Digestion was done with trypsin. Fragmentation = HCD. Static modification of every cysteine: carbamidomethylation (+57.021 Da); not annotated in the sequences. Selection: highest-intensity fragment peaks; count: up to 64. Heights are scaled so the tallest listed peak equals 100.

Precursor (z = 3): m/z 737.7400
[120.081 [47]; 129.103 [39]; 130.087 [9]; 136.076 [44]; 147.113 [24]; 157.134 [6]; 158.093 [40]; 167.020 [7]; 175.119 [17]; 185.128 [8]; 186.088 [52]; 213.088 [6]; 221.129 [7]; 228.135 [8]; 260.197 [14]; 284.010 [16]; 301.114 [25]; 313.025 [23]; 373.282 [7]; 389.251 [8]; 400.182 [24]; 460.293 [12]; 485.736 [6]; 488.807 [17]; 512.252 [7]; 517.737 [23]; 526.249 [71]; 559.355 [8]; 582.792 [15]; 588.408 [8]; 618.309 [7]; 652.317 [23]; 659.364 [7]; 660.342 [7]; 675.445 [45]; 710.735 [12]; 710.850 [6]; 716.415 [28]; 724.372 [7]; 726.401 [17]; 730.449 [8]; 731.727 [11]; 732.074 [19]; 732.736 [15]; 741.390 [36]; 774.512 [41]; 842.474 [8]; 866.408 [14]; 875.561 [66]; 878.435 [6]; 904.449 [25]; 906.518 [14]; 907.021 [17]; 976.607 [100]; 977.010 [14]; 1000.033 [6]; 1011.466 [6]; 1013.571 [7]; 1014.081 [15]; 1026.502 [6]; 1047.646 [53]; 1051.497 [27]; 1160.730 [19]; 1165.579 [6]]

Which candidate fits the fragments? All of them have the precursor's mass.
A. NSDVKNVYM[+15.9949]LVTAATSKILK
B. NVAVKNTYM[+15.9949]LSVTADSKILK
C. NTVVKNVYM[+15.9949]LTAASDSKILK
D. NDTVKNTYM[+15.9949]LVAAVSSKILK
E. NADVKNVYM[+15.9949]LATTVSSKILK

Pick E, NADVKNVYM[+15.9949]LATTVSSKILK. Matches (b and y ions) = 4 for A, 4 for B, 4 for C, 6 for D and 23 for E.

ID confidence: 0.99
Matched peaks: y1 = 147.113; y2 = 260.197; y3 = 373.282; y5 = 588.408; y6 = 675.445; y7 = 774.512; y8 = 875.561; y9 = 976.607; y9++ = 488.807; y10 = 1047.646; y11 = 1160.730; y15++ = 842.474; y16++ = 906.518; y18++ = 1013.571; b2 = 186.088; b3 = 301.114; b4 = 400.182; b7 = 741.390; b8 = 904.449; b9 = 1051.497; b9++ = 526.249; b10++ = 582.792; b11++ = 618.309; y1-H2O = 129.103; y1-NH3 = 130.087; b7-NH3 = 724.372; b9-NH3++ = 517.737; b13-NH3++ = 710.850; a2 = 158.093; parent-NH3+++ = 732.074; int. LA-CO = 157.134; int. LA = 185.128; imm(Y) = 136.076; y16++ isotope = 907.021; y18++ isotope = 1014.081